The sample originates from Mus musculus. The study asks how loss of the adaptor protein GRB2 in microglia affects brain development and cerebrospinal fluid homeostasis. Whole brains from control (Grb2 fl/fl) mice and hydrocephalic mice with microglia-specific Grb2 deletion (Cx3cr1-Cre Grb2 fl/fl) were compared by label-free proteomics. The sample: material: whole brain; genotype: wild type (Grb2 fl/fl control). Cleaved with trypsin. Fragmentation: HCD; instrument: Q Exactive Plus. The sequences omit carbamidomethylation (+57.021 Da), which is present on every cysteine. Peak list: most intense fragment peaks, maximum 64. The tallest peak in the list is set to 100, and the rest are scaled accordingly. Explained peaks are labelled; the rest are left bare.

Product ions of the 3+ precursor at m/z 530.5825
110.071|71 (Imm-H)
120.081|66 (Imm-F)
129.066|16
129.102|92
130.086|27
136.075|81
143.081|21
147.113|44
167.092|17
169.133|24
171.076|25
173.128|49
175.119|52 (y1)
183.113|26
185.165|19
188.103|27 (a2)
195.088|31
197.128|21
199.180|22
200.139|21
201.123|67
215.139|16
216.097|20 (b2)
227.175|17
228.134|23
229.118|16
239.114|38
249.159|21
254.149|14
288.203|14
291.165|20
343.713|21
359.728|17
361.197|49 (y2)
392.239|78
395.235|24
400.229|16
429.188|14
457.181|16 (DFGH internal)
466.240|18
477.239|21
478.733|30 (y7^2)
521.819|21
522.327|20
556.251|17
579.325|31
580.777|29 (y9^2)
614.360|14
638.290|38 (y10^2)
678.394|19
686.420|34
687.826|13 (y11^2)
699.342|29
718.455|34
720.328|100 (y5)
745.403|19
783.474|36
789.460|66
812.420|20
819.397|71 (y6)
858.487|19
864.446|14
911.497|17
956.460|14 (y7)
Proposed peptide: NTVDFGHVTEEWR
Match probability: 0.99
Next best: none
PTMs: none; Formula: C70H100N20O23; Backbone bonds with an ion: 8 of 12; Specificity: one end was not made by the enzyme; Order not shown by the fragments: N1-T2, F5-G6, T9-E11